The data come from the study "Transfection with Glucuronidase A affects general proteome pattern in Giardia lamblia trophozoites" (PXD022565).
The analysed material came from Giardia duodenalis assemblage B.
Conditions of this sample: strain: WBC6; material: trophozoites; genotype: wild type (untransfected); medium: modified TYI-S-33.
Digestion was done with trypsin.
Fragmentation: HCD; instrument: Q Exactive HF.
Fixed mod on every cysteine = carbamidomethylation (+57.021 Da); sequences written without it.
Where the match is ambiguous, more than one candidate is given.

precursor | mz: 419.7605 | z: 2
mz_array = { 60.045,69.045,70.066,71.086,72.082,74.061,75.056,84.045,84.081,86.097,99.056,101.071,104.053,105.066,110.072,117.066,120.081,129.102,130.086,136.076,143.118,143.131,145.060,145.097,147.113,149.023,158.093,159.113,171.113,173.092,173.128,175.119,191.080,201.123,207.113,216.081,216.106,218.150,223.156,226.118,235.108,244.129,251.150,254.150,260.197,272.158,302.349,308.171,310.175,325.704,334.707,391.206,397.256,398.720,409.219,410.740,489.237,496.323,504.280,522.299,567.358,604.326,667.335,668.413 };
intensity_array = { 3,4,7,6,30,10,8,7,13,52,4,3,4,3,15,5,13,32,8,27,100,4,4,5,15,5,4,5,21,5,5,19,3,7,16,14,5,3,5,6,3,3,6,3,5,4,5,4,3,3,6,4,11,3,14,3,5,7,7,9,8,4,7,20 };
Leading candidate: GITAVHIK (confidence 0.99)
Modifications: none
Monoisotopic mass: 837.5072 Da
Error: -0.9 ppm
Intensity explained: 62%
From protein: SSU ribosomal protein S11P/S14 (QR46_3214, A0A132NRQ9)
Protein's organism: Giardia duodenalis
Order not fixed by the main ion series: G1-I2
Peak identities:
- 147.113: y1
- 260.197: y2
- 397.256: y3
- 496.323: y4
- 567.358: y5
- 668.413: y6
- 334.707: y6++
- 171.113: b2
- 272.158: b3
- 129.102: y1-H2O
- 130.086: y1-NH3
- 325.704: y6-H2O++
- 254.150: b3-H2O
- 143.118: a2
- 145.097: int. TA-CO
- 173.092: int. TA
- 223.156: int. HI-CO
- 251.150: int. HI
- 308.171: int. AVH
- 409.219: int. TAVH
- 72.082: V immonium
- 74.061: T immonium
- 84.081: K-NH3 immonium
- 86.097: L/I immonium
- 110.072: H immonium